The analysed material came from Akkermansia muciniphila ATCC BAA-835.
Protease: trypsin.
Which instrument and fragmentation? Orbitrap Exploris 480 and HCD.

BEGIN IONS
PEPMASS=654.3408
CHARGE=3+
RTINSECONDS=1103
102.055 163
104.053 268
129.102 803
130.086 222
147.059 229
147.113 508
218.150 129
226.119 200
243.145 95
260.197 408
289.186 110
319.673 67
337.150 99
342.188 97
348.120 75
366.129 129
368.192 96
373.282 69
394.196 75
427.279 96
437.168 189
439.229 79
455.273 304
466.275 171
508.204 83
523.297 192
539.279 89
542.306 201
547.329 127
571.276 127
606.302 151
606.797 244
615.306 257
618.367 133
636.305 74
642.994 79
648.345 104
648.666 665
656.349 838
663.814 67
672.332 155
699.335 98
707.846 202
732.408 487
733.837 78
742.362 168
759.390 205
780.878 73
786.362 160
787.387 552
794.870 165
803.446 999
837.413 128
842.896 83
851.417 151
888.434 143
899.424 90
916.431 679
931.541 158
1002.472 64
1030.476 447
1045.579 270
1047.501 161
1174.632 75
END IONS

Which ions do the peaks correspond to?
imm E 102.055; imm M 104.053; y1-18 129.102; y1-17 130.086; y1 147.113; int NK 243.145; y2 260.197; b6-18(2+) 319.673; b3 342.188; y3 373.282; b7(2+) 394.196; a4 427.279; b4 455.273; y8(2+) 466.275; y9(2+) 523.297; b5 542.306; y4 547.329; b10-17(2+) 571.276; b11-18(2+) 606.302; b11-17(2+) 606.797; b11(2+) 615.306; y5 618.367; p-18(3+) 648.345; p-17(3+) 648.666; b6 656.349; b12-17(2+) 663.814; b12(2+) 672.332; b13-17(2+) 699.335; b13(2+) 707.846; y6 732.408; a7 759.390; b14-17(2+) 786.362; b7 787.387; b14(2+) 794.870; y7 803.446; b15-17(2+) 842.896; b15(2+) 851.417; a8 888.434; b8 916.431; y8 931.541; b9 1030.476; y9 1045.579; y10 1174.632

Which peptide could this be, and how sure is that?
RGQISNMENKANAC[Propionamide]ILK, probability 0.90

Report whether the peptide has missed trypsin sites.
2, namely after R1 and K10.